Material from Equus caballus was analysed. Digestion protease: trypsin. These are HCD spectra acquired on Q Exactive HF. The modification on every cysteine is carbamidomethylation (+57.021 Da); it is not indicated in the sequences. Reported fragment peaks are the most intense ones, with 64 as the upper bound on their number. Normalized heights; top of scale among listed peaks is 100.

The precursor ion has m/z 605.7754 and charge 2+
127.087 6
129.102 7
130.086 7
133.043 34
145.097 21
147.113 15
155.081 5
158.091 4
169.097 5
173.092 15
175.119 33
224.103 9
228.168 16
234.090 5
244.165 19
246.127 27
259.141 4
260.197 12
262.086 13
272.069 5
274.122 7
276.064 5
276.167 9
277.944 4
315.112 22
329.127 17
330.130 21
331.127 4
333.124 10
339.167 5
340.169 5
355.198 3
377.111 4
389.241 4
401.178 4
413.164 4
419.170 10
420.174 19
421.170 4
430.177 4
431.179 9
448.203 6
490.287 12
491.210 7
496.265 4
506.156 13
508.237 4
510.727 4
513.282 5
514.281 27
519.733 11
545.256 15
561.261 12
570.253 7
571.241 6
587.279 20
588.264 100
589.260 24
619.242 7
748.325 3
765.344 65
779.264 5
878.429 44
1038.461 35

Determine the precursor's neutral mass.
1209.536 Da [(m/z − 1.00728) × 2].

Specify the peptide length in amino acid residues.
A total of 10 residues.

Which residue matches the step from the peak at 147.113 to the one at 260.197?
Difference 113.084, in line with leucine or isoleucine (L/I) (residue mass 113.084).

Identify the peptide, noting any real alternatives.
1. ATCLCDTEIK, firm, 99%

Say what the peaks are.
765.344 (y6), 878.429 (y7), 1038.461 (y8), 133.043 (imm(C(cam))), 315.112 (b3-H2O), 145.097 (a2), 173.092 (b2), 147.113 (y1), 506.156 (int(CDTE)), 490.287 (y4), 260.197 (y2), 519.733 (y8++), 333.124 (b3), 129.102 (y1-H2O), 570.253 (y9++), 130.086 (y1-NH3), 155.081 (b2-H2O), 389.241 (y3), 510.727 (y8-H2O++), 377.111 (int(CDT)), 748.325 (y6-NH3)

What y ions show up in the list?
y1, y2, y3, y4, y6, y7, y8 and y9.

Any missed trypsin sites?
Missed sites: 0.